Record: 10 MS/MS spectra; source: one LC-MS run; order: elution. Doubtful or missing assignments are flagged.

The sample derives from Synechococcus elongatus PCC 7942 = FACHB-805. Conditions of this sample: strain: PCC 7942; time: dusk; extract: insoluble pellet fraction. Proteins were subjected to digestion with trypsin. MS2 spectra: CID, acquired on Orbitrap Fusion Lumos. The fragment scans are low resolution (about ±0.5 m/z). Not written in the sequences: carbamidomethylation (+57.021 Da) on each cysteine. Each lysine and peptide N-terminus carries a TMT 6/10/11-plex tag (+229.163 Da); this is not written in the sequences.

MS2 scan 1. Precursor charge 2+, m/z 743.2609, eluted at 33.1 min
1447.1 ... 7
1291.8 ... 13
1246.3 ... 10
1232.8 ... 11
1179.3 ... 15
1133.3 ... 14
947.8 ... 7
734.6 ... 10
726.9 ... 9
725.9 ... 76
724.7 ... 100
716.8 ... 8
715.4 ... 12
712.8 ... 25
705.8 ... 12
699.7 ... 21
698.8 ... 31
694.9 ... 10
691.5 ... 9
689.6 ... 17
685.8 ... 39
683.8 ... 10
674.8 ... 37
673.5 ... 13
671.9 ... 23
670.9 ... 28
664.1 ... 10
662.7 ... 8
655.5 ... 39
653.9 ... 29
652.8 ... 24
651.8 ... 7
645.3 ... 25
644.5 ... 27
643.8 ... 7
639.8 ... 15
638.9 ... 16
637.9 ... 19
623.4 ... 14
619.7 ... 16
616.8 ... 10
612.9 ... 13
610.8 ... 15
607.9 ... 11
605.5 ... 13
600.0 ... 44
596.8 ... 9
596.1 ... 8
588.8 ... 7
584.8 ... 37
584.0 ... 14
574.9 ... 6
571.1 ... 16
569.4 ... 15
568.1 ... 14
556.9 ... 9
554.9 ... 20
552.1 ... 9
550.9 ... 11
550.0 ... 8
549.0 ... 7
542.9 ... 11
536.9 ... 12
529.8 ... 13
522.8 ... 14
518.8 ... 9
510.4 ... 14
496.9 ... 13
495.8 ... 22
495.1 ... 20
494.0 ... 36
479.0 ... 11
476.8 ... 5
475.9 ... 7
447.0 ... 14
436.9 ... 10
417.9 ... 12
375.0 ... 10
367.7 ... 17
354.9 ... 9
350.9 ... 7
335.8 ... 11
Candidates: unidentified

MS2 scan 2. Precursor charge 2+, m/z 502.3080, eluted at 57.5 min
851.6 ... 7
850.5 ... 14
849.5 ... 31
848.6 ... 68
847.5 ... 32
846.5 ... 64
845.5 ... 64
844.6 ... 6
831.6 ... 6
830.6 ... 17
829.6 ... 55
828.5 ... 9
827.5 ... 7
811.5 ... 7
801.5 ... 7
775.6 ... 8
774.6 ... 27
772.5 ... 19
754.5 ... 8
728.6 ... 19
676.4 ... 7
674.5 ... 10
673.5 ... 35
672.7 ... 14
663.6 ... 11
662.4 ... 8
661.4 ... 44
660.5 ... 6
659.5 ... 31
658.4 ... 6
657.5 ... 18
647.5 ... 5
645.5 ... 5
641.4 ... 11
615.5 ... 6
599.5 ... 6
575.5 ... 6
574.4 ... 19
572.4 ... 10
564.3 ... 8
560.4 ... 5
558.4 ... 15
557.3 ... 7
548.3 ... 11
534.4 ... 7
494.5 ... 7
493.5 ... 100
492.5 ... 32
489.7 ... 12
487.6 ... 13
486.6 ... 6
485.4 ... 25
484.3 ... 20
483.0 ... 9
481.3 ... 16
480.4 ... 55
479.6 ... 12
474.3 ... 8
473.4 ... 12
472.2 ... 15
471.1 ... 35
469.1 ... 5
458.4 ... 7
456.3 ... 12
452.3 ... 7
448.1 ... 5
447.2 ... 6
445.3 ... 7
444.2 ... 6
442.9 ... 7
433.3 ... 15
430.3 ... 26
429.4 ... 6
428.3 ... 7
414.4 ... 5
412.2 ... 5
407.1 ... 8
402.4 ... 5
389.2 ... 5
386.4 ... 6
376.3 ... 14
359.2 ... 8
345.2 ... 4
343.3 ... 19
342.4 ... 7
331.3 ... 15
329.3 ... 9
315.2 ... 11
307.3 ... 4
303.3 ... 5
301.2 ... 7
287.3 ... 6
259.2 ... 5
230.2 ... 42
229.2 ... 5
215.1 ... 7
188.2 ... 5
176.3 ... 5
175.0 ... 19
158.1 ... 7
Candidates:
  TVGATLGR - strong
Elemental formula: C40[13C]4H79N12[15N]O13 | Backbone bonds with an ion: 6 of 7 | Order not fixed by the main ion series: G3-A4
Assignments:
175.0,y1
303.3,a1
331.3,b1
345.2,y3
402.4,a2
412.2,b2-H2O
428.3,y4-H2O
430.3,b2
493.5,p-H2O 2+
557.3,y6-NH3
558.4,b4
574.4,y6
575.5,y6 13C
641.4,b5-H2O
659.5,b5
660.5,b5 13C
673.5,y7
674.5,y7 13C
754.5,b6-H2O
772.5,b6
801.5,a7
811.5,b7-H2O
829.6,b7
830.6,b7 13C

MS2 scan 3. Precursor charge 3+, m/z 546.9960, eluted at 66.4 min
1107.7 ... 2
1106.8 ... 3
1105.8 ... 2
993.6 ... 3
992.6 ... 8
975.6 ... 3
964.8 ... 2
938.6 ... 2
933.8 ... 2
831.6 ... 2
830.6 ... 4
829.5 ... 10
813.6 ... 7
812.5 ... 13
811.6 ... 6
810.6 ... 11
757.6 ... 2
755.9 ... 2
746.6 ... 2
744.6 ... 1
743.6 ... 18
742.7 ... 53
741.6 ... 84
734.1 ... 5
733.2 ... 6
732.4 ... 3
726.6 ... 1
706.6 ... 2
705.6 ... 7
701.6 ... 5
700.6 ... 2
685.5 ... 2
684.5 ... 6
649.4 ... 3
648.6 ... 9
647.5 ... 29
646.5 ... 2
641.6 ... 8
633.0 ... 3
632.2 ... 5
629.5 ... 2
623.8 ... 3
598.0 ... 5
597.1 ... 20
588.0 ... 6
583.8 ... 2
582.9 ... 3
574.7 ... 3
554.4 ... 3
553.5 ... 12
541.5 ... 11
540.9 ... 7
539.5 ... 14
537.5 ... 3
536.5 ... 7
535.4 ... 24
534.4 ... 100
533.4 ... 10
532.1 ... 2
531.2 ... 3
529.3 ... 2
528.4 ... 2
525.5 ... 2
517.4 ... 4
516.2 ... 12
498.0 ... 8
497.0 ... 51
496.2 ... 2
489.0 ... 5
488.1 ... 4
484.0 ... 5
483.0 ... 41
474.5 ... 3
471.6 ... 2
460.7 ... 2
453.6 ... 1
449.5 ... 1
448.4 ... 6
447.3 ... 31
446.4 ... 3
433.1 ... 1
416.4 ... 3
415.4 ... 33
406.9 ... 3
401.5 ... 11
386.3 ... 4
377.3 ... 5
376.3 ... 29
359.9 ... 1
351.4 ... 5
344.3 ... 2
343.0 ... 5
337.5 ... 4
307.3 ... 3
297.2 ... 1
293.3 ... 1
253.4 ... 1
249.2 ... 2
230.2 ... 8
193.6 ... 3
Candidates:
  RFPAQYLSAK - very strong
Elemental formula: C71[13C]8H125N17[15N]2O18 | Backbone bonds with an ion: 8 of 9 | Order not fixed by the main ion series: P3-A4
Assignments:
376.3,y1
377.3,y1 13C
386.3,b1
415.4,b5 2+
447.3,y2
448.4,y2 13C
497.0,b6 2+
533.4,b2
534.4,y3
535.4,y3 13C
553.5,b7 2+
597.1,b8 2+
647.5,y4
648.6,y4 13C
684.5,b4-NH3
685.5,b4-NH3 13C
701.6,b4
810.6,y5
812.5,b5-NH3
813.6,b5-NH3 13C
829.5,b5
830.6,b5 13C
938.6,y6
992.6,b6
993.6,b6 13C
1105.8,b7
1106.8,y8
1107.7,y8 13C

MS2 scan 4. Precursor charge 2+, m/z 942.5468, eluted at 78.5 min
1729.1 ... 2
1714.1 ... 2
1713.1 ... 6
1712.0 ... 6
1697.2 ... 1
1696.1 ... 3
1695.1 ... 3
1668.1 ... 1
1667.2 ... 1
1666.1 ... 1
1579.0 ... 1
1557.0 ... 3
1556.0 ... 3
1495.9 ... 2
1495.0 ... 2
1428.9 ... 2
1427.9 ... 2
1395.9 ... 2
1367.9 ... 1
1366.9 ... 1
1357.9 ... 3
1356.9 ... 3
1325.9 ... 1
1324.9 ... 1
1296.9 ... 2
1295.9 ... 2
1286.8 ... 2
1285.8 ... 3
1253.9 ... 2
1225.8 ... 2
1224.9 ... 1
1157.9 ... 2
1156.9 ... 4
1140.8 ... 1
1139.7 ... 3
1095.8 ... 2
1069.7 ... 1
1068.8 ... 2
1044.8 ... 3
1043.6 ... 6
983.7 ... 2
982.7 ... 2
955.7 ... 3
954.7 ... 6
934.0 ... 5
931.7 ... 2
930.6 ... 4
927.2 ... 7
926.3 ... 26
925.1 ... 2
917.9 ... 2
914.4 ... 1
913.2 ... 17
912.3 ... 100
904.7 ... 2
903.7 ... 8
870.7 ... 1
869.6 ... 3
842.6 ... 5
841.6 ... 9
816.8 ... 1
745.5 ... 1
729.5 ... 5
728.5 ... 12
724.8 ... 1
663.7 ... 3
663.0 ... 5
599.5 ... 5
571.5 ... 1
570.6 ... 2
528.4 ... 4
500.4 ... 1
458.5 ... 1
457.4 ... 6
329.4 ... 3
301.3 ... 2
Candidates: no confident match

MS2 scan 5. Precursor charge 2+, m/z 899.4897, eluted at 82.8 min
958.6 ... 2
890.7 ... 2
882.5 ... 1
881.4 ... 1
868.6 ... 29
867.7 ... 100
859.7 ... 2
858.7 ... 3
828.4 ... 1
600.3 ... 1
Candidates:
  SM(+15.99)YNVTSAVIQALR - weak
Assignments: no ion series assigned

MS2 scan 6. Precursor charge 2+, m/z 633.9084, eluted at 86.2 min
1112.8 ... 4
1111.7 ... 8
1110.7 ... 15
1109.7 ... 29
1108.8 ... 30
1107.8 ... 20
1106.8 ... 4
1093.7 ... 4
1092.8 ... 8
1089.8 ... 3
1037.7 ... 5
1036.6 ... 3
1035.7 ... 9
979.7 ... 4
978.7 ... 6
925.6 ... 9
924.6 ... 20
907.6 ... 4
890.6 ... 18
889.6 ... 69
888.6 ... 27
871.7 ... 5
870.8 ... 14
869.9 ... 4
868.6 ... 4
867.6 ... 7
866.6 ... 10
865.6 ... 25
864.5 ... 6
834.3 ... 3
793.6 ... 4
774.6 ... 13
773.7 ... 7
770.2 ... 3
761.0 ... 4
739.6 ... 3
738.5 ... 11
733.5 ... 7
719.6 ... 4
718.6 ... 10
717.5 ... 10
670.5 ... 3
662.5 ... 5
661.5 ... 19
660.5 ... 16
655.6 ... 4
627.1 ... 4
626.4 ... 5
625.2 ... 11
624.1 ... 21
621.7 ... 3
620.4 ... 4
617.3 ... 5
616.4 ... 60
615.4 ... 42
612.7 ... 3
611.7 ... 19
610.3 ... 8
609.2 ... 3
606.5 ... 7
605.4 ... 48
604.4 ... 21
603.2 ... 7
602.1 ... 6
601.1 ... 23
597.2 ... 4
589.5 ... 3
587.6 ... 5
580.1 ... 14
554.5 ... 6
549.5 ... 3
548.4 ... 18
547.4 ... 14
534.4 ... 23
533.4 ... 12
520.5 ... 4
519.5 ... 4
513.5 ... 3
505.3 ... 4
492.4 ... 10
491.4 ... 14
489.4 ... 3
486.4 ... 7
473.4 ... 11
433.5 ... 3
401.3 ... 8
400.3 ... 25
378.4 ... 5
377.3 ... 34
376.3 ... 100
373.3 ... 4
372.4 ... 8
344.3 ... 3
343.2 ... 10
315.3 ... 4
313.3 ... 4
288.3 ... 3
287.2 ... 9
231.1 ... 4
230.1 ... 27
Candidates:
  LGPLQQLLR - strong
Elemental formula: C55[13C]4H104N15[15N]O14 | Backbone bonds with an ion: 5 of 8 | Order not fixed by the main ion series: P3-L4, Q6-L8
Assignments:
315.3,a1
343.2,b1
372.4,a2
400.3,b2
610.3,b4
738.5,b5
739.6,b5 13C
907.6,y8-NH3
924.6,y8
925.6,y8 13C
1092.8,b8
1093.7,b8 13C

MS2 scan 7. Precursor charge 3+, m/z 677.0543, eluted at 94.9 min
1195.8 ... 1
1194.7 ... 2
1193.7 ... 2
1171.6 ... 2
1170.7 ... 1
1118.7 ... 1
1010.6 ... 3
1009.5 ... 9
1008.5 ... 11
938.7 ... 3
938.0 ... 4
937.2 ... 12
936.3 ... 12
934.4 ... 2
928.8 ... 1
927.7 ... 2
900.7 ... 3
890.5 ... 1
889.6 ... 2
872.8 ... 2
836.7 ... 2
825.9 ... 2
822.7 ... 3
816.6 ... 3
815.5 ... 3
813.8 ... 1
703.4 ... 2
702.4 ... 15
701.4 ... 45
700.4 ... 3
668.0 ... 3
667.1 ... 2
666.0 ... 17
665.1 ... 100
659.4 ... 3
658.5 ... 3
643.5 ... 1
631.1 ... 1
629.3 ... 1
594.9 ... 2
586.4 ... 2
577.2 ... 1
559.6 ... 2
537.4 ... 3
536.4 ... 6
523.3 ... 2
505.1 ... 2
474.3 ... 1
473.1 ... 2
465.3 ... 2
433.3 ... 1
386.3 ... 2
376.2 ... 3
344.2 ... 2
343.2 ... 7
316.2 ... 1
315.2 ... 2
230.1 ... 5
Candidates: no reliable match

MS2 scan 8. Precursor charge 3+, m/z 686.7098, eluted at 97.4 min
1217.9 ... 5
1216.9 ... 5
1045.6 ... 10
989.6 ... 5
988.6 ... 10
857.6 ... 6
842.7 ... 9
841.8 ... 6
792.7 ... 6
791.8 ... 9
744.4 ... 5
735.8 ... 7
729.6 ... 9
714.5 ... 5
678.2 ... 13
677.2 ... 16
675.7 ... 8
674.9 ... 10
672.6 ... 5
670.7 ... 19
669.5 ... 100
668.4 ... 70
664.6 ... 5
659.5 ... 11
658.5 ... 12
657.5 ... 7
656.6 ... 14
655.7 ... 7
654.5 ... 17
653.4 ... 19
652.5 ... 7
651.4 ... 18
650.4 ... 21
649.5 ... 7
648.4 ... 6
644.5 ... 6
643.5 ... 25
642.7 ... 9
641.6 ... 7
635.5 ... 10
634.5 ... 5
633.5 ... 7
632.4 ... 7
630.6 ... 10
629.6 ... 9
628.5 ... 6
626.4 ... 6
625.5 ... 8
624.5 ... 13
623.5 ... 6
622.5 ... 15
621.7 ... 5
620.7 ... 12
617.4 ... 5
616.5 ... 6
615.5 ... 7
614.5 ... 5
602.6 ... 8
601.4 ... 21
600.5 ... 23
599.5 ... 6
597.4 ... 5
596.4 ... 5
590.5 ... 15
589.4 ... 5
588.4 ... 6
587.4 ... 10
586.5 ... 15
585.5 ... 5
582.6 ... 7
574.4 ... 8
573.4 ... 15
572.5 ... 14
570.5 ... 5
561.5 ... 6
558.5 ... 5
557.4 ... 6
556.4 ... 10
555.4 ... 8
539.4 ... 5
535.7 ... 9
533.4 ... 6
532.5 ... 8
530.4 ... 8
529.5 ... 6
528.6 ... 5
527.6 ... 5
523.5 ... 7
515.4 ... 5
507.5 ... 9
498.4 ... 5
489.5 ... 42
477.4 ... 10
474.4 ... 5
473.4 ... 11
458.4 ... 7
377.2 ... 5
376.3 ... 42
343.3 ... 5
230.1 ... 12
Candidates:
  SLWGALMGPYEFTK - strong
Elemental formula: C92[13C]8H150N18[15N]2O24S | Backbone bonds with an ion: 8 of 13 | Order not fixed by the main ion series: S1-A5, P9-Y10
Assignments:
376.3,y1
477.4,y2
507.5,y6 2+
535.7,y7 2+
624.5,y3
653.4,b10 2+
744.4,b5
791.8,b12 2+
857.6,b6
988.6,b7
989.6,b7 13C
1045.6,b8

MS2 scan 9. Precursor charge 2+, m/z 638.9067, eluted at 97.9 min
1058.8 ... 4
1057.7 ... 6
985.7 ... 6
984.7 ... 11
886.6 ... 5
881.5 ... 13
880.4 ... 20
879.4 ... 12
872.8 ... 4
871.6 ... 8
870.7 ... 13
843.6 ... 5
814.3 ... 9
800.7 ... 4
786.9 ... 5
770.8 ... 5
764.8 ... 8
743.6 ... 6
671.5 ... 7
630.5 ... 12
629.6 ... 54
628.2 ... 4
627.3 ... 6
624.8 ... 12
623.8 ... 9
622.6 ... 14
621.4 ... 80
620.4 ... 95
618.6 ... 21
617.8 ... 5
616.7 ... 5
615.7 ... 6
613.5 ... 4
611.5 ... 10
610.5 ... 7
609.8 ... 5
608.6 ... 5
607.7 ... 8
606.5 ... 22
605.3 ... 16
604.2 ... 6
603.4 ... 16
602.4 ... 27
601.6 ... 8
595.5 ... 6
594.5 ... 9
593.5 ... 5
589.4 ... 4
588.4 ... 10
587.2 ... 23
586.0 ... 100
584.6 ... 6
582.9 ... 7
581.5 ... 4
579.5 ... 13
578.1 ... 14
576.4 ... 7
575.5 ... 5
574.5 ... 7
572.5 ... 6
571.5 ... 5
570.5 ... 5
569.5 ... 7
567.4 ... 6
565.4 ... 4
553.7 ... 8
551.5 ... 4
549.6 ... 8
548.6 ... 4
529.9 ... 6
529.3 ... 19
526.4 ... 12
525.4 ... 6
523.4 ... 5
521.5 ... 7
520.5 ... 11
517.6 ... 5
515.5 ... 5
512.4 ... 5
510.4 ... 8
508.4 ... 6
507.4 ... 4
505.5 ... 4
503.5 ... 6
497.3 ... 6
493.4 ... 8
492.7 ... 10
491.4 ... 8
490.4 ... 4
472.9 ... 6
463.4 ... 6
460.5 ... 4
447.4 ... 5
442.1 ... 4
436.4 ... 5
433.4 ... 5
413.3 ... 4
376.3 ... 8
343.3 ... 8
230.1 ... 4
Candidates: unknown

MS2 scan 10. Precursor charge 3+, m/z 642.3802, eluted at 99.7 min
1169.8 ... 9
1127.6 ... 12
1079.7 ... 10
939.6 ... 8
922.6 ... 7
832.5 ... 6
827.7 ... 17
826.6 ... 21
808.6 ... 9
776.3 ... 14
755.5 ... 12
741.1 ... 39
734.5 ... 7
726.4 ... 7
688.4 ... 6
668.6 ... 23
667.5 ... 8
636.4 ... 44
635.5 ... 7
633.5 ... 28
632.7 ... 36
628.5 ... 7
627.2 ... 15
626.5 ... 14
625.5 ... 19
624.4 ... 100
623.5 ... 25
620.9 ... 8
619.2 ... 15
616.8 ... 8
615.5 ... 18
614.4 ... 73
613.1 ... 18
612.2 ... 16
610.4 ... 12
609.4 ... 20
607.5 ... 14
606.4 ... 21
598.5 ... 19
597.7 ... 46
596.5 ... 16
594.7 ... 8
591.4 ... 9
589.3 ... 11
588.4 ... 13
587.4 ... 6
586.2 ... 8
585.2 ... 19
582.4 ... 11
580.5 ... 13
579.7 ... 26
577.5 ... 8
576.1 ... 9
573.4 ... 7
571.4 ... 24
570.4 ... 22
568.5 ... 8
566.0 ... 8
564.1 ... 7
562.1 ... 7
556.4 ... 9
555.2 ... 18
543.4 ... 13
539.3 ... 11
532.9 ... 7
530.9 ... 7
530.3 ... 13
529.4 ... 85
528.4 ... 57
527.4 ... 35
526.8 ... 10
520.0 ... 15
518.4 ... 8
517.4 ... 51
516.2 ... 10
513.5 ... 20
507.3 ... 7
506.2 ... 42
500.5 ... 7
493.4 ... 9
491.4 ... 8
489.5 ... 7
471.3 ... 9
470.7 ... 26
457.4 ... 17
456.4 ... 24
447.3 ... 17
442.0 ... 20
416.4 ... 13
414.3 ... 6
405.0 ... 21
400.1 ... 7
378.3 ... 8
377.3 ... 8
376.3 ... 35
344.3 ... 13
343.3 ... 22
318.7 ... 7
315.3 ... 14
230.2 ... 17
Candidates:
  EALILLEFMPYK - strong
Elemental formula: C87[13C]8H151N15[15N]2O22S | Backbone bonds with an ion: 7 of 11 | Order not fixed by the main ion series: E1-L3, F8-M9
Assignments:
318.7,y3 2+
376.3,y1
377.3,y1 13C
442.0,b6 2+
506.2,b7 2+
539.3,y2
543.4,b3
635.5,y8 2+
636.4,y3